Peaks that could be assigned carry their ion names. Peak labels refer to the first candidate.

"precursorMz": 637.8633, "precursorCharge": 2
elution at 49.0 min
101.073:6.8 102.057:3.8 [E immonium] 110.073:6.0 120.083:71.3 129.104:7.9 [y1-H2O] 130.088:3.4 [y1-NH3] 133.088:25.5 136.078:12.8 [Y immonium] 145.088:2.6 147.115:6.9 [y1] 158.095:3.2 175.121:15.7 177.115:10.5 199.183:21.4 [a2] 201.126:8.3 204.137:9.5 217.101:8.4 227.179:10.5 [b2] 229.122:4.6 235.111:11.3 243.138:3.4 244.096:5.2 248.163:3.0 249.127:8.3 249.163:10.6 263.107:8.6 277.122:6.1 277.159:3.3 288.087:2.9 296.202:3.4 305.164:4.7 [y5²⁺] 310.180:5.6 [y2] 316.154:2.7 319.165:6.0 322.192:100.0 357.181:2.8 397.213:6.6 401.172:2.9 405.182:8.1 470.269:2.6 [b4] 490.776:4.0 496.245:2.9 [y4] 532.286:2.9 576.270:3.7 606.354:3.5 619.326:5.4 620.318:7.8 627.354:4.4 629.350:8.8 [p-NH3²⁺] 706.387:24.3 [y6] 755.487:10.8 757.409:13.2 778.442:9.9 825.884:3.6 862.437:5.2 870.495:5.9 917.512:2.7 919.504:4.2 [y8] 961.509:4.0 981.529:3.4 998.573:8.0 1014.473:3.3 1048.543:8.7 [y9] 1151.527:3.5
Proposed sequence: LLENVPLADYK
ID confidence: secure, 99%
Modified residues: none; Formula: C59H95N13O18; Calculated monoisotopic mass: 1273.6918 Da; Error: +15.9 ppm; Bond coverage: 8 of 10; Source protein: Probable potassium transport system protein Kup (kup, A0AAW8RI93); Location: 463-473; Measured neutral mass: 1273.712 Da; Residues the ladder does not order: A8-D9

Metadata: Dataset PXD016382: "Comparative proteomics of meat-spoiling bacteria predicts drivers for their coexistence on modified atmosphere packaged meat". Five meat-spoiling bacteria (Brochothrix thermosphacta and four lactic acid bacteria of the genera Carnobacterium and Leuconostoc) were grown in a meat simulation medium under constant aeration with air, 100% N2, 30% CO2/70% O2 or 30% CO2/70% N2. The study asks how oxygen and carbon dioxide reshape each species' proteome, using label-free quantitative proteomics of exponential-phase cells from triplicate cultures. Conditions of this sample: material: bacterial cells; medium: meat simulation medium; time: exponential growth phase. The proteins underwent trypsin digestion. Data were collected with HCD fragmentation on Q Exactive HF-X.